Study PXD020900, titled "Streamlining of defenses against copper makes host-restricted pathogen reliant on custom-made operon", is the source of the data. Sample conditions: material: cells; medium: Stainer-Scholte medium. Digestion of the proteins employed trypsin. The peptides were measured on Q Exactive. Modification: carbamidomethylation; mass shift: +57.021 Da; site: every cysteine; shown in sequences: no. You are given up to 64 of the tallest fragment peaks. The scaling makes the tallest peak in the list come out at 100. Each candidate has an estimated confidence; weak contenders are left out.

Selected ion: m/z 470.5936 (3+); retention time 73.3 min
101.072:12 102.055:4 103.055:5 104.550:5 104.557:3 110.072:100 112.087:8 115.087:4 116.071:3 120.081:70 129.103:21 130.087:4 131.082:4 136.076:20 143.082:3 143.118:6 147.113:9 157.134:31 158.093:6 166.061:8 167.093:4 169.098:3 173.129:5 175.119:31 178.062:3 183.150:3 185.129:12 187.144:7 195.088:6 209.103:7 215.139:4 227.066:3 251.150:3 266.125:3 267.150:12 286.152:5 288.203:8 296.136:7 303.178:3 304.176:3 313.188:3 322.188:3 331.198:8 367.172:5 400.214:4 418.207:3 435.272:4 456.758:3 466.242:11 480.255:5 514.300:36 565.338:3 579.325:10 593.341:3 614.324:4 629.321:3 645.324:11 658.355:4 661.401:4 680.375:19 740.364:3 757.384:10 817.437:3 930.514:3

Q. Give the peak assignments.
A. 175.119 is y1, 303.178 is y2, 466.242 is y3, 579.325 is y4, 680.375 is y5, 817.437 is y6, 930.514 is y7, 296.136 is b3, 367.172 is b4, 480.255 is b5, 593.341 is b6, 158.093 is y1-NH3, 286.152 is y2-NH3, 400.214 is y6-H2O^2, 456.758 is y7-H2O^2, 131.082 is a2, 266.125 is internal GHA, 322.188 is internal HAL, 435.272 is internal HALL, 101.072 is imm(Q), 110.072 is imm(H), 112.087 is imm(R-NH3), 136.076 is imm(Y)

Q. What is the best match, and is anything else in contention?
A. TGHALLHTLYQR
Conf.: firm

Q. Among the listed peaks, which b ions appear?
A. b3, b4, b5 and b6.

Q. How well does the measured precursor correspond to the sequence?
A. The expected m/z is 470.5931, making the error +1.0 ppm.